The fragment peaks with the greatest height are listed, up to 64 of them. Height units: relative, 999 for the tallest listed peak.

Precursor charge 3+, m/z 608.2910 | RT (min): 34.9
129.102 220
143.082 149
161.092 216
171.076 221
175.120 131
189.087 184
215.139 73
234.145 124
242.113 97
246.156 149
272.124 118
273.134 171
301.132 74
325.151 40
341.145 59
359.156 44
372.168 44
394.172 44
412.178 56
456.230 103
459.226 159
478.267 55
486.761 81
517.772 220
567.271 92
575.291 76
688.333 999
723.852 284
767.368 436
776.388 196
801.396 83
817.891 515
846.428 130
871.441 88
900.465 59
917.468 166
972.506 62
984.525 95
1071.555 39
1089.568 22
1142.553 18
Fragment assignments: 161.092 [a2] | 171.076 [b2-H2O] | 175.120 [y1] | 189.087 [b2] | 272.124 [b3-H2O] | 359.156 [b4-H2O] | 517.772 [y8^2] | 575.291 [y9^2] | 688.333 [y11^2] | 723.852 [y12^2] | 767.368 [y13^2] | 817.891 [y14^2]
Assignment: STTSAPEDEISNRYPR - 90%
Elemental formula: C75H119N23O30
Calculated mass: 1821.8493 Da
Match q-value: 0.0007
Taxon: Mus musculus
Precursor neutral mass: 1821.851 Da
Residues the ladder does not order: S1-T2, P6-E7, E9-P15

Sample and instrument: The sample derives from Mus musculus. Digestion: trypsin. Instrument = Q Exactive HF-X; fragmentation = HCD.